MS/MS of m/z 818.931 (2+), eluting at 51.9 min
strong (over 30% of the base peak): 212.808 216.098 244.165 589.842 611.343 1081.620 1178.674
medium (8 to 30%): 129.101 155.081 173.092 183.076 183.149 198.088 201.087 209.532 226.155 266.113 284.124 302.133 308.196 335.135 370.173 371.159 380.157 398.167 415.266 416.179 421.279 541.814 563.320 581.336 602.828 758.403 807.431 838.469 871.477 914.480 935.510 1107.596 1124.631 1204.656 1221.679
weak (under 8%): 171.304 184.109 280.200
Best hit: EATNPPIIQEEK(+43.01)PK
Certainty: 0.80
Neutral mass: 1635.847 Da
Peak annotations:
244.165 y2
415.266 y3
914.480 y7
1124.631 y9
1221.679 y10
611.343 y10(2+)
201.087 b2
302.133 b3
416.179 b4
129.101 y1-18
226.155 y2-18
1107.596 y9-17
1204.656 y10-17
602.828 y10-17(2+)
183.076 b2-18
284.124 b3-18
398.167 b4-18
173.092 a2
308.196 int. PPI
421.279 int. PPII

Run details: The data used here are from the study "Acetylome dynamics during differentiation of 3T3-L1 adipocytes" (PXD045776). The biological source of the sample is Mus musculus. The peptides result from digestion with trypsin. Instrument = Q Exactive HF.